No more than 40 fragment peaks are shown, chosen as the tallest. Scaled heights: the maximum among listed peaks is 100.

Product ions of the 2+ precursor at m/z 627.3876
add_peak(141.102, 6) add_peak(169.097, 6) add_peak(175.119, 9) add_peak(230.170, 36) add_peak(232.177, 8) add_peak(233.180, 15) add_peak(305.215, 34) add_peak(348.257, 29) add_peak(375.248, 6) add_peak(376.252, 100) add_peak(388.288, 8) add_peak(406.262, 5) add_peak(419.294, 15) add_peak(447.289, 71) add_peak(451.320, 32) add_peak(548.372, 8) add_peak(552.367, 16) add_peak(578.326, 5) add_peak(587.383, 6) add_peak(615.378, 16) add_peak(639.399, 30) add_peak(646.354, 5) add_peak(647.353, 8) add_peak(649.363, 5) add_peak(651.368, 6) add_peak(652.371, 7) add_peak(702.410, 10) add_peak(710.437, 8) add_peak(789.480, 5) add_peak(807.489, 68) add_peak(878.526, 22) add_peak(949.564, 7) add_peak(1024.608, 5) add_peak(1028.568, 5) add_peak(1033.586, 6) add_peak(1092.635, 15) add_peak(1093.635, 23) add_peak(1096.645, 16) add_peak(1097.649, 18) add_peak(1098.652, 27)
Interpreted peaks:
y(1) +K(tmtpro)	451.320
y(2) +T	552.367
y(3) +S	639.399
y(4) +A	710.437
y(5) +P	807.489
y(6) +A	878.526
b(1) +(tmtpro)-A	376.252
b(2) +A	447.289
b(4) +PA	615.378
b(5) +S	702.410
y(5)-H2O	789.480
a(1)	348.257
a(2)	419.294
a(4)	587.383
AP-CO internal	141.102
AP internal	169.097
tag ion	305.215
Best hit: (tmtpro)-AAPASTK(tmtpro)
Match probability: 0.99
Theoretical neutral mass: 1252.7636 Da
Precursor error: -2.4 ppm
Intensity explained: 65%
Bond coverage: 6 of 6
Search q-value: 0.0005
Protein: Nuclear mitotic apparatus protein 1 (NUMA1, Q14980)
Location: 2034-2040
Measured neutral mass: 1252.761 Da

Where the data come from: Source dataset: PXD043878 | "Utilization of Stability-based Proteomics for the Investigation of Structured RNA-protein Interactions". Origin (species): Homo sapiens. Experimental condition: strain: LNCaP; material: nuclear lysate. The protease used was trypsin. Precursors were fragmented using HCD; instrument: Orbitrap Exploris 480.